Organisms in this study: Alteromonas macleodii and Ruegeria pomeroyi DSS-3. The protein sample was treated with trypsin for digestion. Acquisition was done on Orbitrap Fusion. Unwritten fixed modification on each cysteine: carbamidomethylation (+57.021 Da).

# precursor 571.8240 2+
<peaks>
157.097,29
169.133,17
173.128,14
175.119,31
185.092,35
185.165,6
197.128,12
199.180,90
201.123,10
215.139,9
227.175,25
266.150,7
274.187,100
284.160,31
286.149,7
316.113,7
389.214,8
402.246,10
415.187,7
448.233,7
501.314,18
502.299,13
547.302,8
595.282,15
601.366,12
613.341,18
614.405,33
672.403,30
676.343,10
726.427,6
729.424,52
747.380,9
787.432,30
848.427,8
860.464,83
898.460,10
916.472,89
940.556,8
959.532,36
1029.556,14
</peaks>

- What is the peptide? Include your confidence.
  IIEDAVIDVR (0.99)

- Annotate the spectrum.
  175.119 [y1], 199.180 [a2], 227.175 [b2], 274.187 [y2], 316.113 [int. EDA], 389.214 [y3], 502.299 [y4], 601.366 [y5], 672.403 [y6], 787.432 [y7], 898.460 [y8-H2O], 916.472 [y8], 1029.556 [y9]
Apparently also in the isolation window: SPVMDIVVQR, 2+, precursor 572.31. Ions: 185.092 [b2], 284.160 [b3], 402.246 [y3], 501.314 [y4], 729.424 [y6], 860.464 [y7], 959.532 [y8]